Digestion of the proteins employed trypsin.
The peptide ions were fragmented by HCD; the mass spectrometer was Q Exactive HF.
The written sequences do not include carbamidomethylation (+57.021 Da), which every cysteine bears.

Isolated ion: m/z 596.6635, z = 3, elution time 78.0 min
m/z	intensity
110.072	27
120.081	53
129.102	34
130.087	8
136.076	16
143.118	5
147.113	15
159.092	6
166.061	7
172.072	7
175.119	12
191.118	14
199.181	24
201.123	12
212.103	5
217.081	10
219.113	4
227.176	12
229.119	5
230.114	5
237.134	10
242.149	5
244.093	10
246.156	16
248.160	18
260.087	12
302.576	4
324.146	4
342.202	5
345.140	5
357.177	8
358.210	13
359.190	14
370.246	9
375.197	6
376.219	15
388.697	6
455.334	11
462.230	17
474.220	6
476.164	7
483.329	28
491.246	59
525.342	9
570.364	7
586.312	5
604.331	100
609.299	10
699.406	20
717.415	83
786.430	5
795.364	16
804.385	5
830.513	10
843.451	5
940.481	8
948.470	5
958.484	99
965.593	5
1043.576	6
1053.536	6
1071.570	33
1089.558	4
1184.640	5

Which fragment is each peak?
y5 604.331 | b10 958.484 | y6 717.415 | y4 491.246 | b3-H2O++ 120.081 | y1-H2O 129.102 | b11 1071.570 | b5 483.329 | int. LI-CO 199.181 | b7 699.406 | y2 248.160 | y3 376.219 | y1 147.113 | y3-NH3 359.190 | y3-H2O 358.210 | int. SGD 260.087 | int. IS 201.123 | int. LI 227.176 | a5 455.334 | int. DQ 244.093 | int. SE 217.081 | b4 370.246 | y1-NH3 130.087 | b10-H2O 940.481 | int. IDQ 357.177 | b6 570.364 | a11 1043.576 | y4-NH3 474.220 | y5-H2O 586.312 | int. AGL 242.149 | int. QT-H2O 212.103 | b12 1184.640 | b8 786.430 | int. DQT 345.140 | b9 843.451 | int. QT 230.114 | int. DI 229.119 | int. DIL 342.202

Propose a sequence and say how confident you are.
KAGLISESGDILIDQTK (near certain, 99%)

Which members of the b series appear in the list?
b4, b5, b6, b7, b8, b9, b10, b11 and b12.

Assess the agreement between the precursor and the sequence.
Computed m/z 596.6632, giving +0.6 ppm error.

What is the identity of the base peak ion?
Ion: y5. m/z: 604.331. Corresponds to the last 5 residues (IDQTK), charge 1+.